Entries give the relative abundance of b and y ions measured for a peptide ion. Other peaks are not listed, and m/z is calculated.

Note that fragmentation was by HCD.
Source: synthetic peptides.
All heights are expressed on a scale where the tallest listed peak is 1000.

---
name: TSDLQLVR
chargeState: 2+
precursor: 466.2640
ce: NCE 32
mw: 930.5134
mass_to_charge: [175.119, 189.087, 274.187, 304.114, 387.271, 515.330, 628.414, 743.441, 830.473]
height: [930, 230, 120, 220, 260, 450, 400, 1000, 390]
assignment: ["y1", "b2", "y2", "b3", "y3", "y4", "y5", "y6", "y7"]

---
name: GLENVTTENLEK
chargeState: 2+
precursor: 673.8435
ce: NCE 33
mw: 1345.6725
mass_to_charge: [147.113, 171.113, 276.155, 300.155, 367.190, 389.239, 414.198, 503.282, 513.267, 614.314, 632.325, 645.333, 715.362, 733.373, 834.420, 844.405, 933.489, 1047.532, 1176.574]
height: [200, 390, 170, 100, 10, 140, 130, 180, 130, 70, 180, 70, 30, 370, 1000, 20, 230, 250, 90]
assignment: ["y1", "b2", "y2", "b3", "y6^2", "y3", "b4", "y4", "b5", "b6", "y5", "y11^2", "b7", "y6", "y7", "b8", "y8", "y9", "y10"]

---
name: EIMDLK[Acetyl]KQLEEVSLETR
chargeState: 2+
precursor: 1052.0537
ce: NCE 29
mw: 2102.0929
mass_to_charge: [175.119, 243.134, 276.167, 405.209, 489.201, 602.285, 605.325, 704.394, 751.415, 772.391, 807.957, 833.436, 865.470, 930.990, 962.479, 1028.544, 1075.563, 1203.622, 1331.717, 1501.822]
height: [110, 270, 420, 110, 310, 220, 540, 260, 280, 110, 440, 380, 170, 310, 490, 200, 630, 1000, 950, 290]
assignment: ["y1", "b2", "y2", "y3", "b4", "b5", "y5", "y6", "y12^2", "b6", "y13^2", "y7", "y14^2", "y15^2", "y8", "b8", "y9", "y10", "y11", "y12"]

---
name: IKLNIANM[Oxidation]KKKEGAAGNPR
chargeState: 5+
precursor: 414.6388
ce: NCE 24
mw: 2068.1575
mass_to_charge: [136.589, 175.119, 193.611, 222.122, 235.160, 242.186, 257.640, 272.172, 291.702, 327.221, 355.270, 386.215, 434.903, 443.236, 457.760, 469.313, 472.917, 496.596, 514.273, 519.304, 534.291, 542.984, 561.991, 572.305, 578.333, 582.397, 585.310, 600.005, 610.000, 642.332, 651.851, 744.391]
height: [280, 150, 30, 20, 20, 110, 40, 1000, 30, 10, 40, 150, 30, 330, 50, 150, 330, 920, 170, 50, 170, 40, 270, 110, 20, 50, 20, 30, 90, 30, 10, 10]
assignment: ["y2^2", "y1", "y3^2", "y4^2", "b4^2", "b2", "y5^2", "y2", "b5^2", "b6^2", "b3", "y3", "y12^3", "y4", "b8^2", "b4", "y13^3", "y14^3", "y5", "b14^3", "y15^3", "b15^3", "b16^3", "y16^3", "y11^2", "b5", "y6", "b17^3", "y17^3", "y7", "y12^2", "y14^2"]

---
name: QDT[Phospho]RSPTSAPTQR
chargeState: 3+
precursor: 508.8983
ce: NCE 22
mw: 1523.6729
mass_to_charge: [244.093, 251.143, 286.661, 330.177, 404.225, 429.227, 433.674, 477.190, 501.278, 512.708, 572.315, 641.301, 659.347, 668.240, 698.814, 760.395, 1024.410]
height: [30, 390, 70, 30, 40, 80, 180, 60, 1000, 150, 150, 30, 350, 30, 60, 60, 40]
assignment: ["b2", "y4^2", "y5^2", "y6^2", "y3", "y8^2", "b7^2", "b8^2", "y4", "b9^2", "y5", "y11^2", "y6", "b5", "y12^2", "y7", "b9"]

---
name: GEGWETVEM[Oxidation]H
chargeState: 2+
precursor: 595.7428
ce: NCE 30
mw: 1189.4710
mass_to_charge: [156.077, 187.071, 303.112, 430.172, 432.155, 474.200, 531.223, 559.215, 632.271, 761.313, 947.393, 1004.414]
height: [320, 530, 320, 150, 470, 110, 430, 60, 1000, 960, 100, 330]
assignment: ["y1", "b2", "y2", "b4", "y3", "y7^2", "y4", "b5", "y5", "y6", "y7", "y8"]

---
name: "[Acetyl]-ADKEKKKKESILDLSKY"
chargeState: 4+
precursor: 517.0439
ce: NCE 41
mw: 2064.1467
mass_to_charge: [182.081, 199.108, 229.082, 255.650, 310.176, 357.177, 371.708, 397.208, 435.756, 443.258, 486.219, 499.803, 510.292, 564.325, 607.841, 614.314, 625.319, 664.383, 720.925, 738.403, 742.409, 778.438, 870.504]
height: [250, 100, 80, 40, 1000, 110, 30, 990, 60, 90, 490, 140, 390, 130, 420, 150, 770, 460, 40, 150, 120, 50, 50]
assignment: ["y1", "y3^2", "b2", "y4^2", "y2", "b3", "b6^2", "y3", "b7^2", "b11^3", "b4", "b8^2", "y4", "b9^2", "b10^2", "b5", "y5", "b11^2", "b12^2", "y6", "b6", "b13^2", "b7"]

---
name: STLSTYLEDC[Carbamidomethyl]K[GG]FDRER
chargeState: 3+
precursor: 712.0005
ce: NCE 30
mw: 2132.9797
mass_to_charge: [175.119, 189.087, 302.171, 304.162, 389.203, 460.263, 562.767, 620.280, 684.802, 741.344, 822.875, 873.399, 916.915, 973.457, 1023.981]
height: [40, 150, 30, 10, 20, 50, 160, 50, 110, 210, 310, 390, 1000, 500, 20]
assignment: ["y1", "b2", "b3", "y2", "b4", "y3", "y7^2", "y8^2", "y9^2", "y10^2", "y11^2", "y12^2", "y13^2", "y14^2", "y15^2"]

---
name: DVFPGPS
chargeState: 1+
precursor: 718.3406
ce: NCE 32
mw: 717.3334
mass_to_charge: [203.103, 215.103, 260.124, 357.177, 362.171, 504.245]
height: [690, 110, 270, 1000, 40, 160]
assignment: ["y2", "b2", "y3", "y4", "b3", "y5"]

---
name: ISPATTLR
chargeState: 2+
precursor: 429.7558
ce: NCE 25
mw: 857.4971
mass_to_charge: [201.123, 329.698, 373.214, 389.251, 490.298, 561.336, 658.388, 745.420]
height: [110, 1000, 70, 20, 110, 90, 350, 60]
assignment: ["b2", "y6^2", "y7^2", "y3", "y4", "y5", "y6", "y7"]

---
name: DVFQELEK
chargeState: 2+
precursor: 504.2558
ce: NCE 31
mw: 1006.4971
mass_to_charge: [147.113, 215.103, 276.155, 389.239, 397.208, 518.282, 646.341, 793.409]
height: [90, 170, 30, 100, 100, 230, 200, 1000]
assignment: ["y1", "b2", "y2", "y3", "y6^2", "y4", "y5", "y6"]

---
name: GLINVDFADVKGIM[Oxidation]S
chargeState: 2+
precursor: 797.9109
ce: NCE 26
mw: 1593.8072
mass_to_charge: [171.113, 253.085, 284.197, 366.169, 398.240, 423.191, 497.308, 551.286, 599.295, 612.335, 615.330, 650.354, 656.316, 671.872, 712.858, 745.390, 759.404, 765.381, 830.441, 836.418, 945.468, 983.487, 1044.536, 1098.514, 1172.631, 1197.582, 1229.652, 1311.625, 1342.737, 1424.709]
height: [150, 470, 300, 20, 320, 70, 420, 360, 10, 110, 20, 220, 60, 10, 120, 60, 90, 290, 60, 430, 50, 360, 50, 1000, 30, 220, 40, 300, 150, 20]
assignment: ["b2", "y2", "b3", "y3", "b4", "y4", "b5", "y5", "y11^2", "b6", "b12^2", "y6", "y12^2", "b13^2", "y13^2", "b14^2", "b7", "y7", "b8", "y8", "b9", "y9", "b10", "y10", "b11", "y11", "b12", "y12", "b13", "y13"]